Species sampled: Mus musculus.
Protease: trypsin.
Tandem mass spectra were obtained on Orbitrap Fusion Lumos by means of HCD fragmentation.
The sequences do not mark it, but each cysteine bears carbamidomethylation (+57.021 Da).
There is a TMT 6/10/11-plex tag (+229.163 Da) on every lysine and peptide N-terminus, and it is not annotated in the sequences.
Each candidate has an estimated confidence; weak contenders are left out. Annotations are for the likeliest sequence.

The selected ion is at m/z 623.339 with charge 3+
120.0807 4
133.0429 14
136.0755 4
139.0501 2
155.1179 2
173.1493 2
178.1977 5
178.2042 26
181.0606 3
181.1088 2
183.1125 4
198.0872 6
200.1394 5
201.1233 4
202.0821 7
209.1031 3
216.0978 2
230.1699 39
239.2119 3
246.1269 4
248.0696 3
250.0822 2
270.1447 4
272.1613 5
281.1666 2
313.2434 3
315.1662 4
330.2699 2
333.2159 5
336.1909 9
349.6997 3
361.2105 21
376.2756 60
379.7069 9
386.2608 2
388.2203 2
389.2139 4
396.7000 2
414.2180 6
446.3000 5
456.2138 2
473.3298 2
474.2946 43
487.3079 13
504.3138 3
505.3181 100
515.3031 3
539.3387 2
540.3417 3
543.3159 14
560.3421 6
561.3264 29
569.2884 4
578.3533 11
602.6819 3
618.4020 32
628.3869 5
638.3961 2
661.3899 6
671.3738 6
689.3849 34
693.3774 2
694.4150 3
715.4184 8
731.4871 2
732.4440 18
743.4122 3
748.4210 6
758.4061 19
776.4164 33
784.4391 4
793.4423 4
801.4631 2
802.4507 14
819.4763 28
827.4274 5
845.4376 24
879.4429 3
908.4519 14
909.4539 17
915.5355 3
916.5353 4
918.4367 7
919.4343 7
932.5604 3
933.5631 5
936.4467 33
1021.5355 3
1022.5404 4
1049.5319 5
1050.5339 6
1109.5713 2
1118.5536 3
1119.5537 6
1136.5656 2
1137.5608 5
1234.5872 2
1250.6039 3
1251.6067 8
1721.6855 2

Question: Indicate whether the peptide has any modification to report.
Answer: Negative.

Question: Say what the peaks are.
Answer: 376.2756 is y1 +K | 505.3181 is y2 +E | 618.4020 is y3 +I | 732.4440 is y4 +N | 819.4763 is y5 +S | 932.5604 is y6 +L | 361.2105 is b1 +M | 474.2946 is b2 +I | 561.3264 is b3 +S | 689.3849 is b4 +Q | 776.4164 is b5 +S | 936.4467 is b6 +C | 1049.5319 is b7 +L | 1136.5656 is b8 +S | 1250.6039 is b9 +N | 487.3079 is y2-H2O | 715.4184 is y4-NH3 | 801.4631 is y5-H2O | 802.4507 is y5-NH3 | 915.5355 is y6-NH3 | 543.3159 is b3-H2O | 671.3738 is b4-H2O | 758.4061 is b5-H2O | 918.4367 is b6-H2O | 1118.5536 is b8-H2O | 333.2159 is a1 | 446.3000 is a2 | 661.3899 is a4 | 748.4210 is a5 | 908.4519 is a6 | 1021.5355 is a7 | 183.1125 is int. IS-H2O | 198.0872 is int. SQ-H2O | 201.1233 is int. IS | 202.0821 is int. SN | 216.0978 is int. SQ | 248.0696 is int. SC | 315.1662 is int. LSN | 133.0429 is immonium C(cam) | 230.1699 is intact tag | 919.4343 is b6-H2O 13C | 1050.5339 is b7 13C

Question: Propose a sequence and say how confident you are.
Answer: MISQSCLSNIEK
P(correct): 0.99
Close rivals: -